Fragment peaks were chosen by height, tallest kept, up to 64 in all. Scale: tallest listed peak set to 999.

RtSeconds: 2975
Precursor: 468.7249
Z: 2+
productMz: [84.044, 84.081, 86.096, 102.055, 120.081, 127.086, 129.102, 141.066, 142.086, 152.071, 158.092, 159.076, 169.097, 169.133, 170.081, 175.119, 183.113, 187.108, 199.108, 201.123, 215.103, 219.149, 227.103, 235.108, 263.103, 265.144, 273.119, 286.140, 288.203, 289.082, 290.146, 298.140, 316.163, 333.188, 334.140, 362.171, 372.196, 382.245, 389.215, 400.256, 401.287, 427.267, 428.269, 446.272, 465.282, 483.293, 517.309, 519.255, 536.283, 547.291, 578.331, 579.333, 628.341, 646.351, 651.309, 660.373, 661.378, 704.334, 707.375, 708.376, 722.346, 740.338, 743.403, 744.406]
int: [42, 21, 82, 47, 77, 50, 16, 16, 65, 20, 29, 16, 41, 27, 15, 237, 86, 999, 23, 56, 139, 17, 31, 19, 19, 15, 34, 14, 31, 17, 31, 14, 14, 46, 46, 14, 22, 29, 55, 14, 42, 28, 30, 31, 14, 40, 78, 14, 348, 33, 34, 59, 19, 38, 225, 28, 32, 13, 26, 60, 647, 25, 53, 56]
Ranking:
- DVADFVDR	99%
Modifications: none | Formula: C40H61N11O15 | Calculated monoisotopic mass: 935.4349 Da | Error: +0.4 ppm | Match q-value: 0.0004 | Protein match: Probable sodium/metabolite cotransporter BASS4, chloroplastic (KIW84_062931, A0A9D4W844) | Measured neutral mass: 935.435 Da
Assigned peaks: 120.081 is Imm-F | 158.092 is y1-NH3 | 175.119 is y1 | 187.108 is a2 | 215.103 is b2 | 235.108 is int DF-CO | 263.103 is int DF | 273.119 is y2-NH3 | 286.140 is b3 | 290.146 is y2 | 334.140 is int ADF | 362.171 is int DFV | 389.215 is y3 | 519.255 is y4-NH3 | 536.283 is y4 | 651.309 is y5 | 704.334 is y6-H2O | 722.346 is y6
Looks chimeric with: KGLTM(+15.99)LPEAISAR/3 at m/z 468.26, with 333.188 is y3 | 400.256 is b4 | 446.272 is y4 | 517.309 is y5 | 547.291 is b5 | 646.351 is y6 | 660.373 is b6 | 743.403 is y7

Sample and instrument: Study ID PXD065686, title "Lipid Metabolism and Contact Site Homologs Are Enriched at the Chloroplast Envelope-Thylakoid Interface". Sample: Lathyrus oleraceus. Recorded for this sample: material: chloroplast membrane fraction; extract: sucrose gradient membrane fraction, in-gel tryptic digest. Proteolysis: trypsin. Instrument for these spectra: Orbitrap Eclipse.